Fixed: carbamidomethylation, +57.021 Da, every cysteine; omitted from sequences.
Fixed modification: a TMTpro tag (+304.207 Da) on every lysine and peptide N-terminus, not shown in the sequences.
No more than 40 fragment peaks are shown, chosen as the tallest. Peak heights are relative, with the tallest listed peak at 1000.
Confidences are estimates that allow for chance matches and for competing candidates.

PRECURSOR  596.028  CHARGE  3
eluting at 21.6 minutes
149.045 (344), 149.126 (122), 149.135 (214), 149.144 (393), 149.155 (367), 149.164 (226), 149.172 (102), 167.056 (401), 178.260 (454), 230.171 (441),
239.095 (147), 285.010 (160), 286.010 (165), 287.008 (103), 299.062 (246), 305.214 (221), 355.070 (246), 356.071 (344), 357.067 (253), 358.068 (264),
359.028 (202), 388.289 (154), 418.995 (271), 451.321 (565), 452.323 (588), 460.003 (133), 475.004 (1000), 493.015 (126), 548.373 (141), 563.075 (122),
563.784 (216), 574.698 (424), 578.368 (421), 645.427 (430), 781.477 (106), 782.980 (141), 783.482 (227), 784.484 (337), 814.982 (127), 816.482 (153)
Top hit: KGAM(ox)EPPK 0.90
Chemical formula: C61[13C]21H139N13[15N]6O21S; Calculated mass: 1785.0640 Da; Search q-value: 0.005; Protein: Myomesin-1 (Myom1, Q62234); Protein's organism: Mus musculus; Stretches of unproven order: K1-E5
Matched peaks:
149.045 (344) <none>, 149.126 (122) <none>, 149.135 (214) <none>, 149.144 (393) <none>, 149.155 (367) <none>, 149.164 (226) <none>, 149.172 (102) <none>, 167.056 (401) <none>, 178.260 (454) <none>, 230.171 (441) <none>,
239.095 (147) <none>, 285.010 (160) <none>, 286.010 (165) <none>, 287.008 (103) <none>, 299.062 (246) <none>, 305.214 (221) <whole tag>, 355.070 (246) <none>, 356.071 (344) <none>, 357.067 (253) <none>, 358.068 (264) <none>,
359.028 (202) <none>, 388.289 (154) <none>, 418.995 (271) <none>, 451.321 (565) <y1+>, 452.323 (588) <none>, 460.003 (133) <none>, 475.004 (1000) <none>, 493.015 (126) <none>, 548.373 (141) <y2+>, 563.075 (122) <none>,
563.784 (216) <none>, 574.698 (424) <precursor-CH4SO+++>, 578.368 (421) <none>, 645.427 (430) <y3+>, 781.477 (106) <none>, 782.980 (141) <none>, 783.482 (227) <none>, 784.484 (337) <none>, 814.982 (127) <none>, 816.482 (153) <none>

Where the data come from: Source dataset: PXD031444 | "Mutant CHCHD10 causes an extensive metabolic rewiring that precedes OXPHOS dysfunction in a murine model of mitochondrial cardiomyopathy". This one is from Mus musculus. Conditions of this sample: material: heart. Digestion of the proteins employed trypsin. Mass spectrometer Orbitrap Fusion Lumos, fragmentation HCD.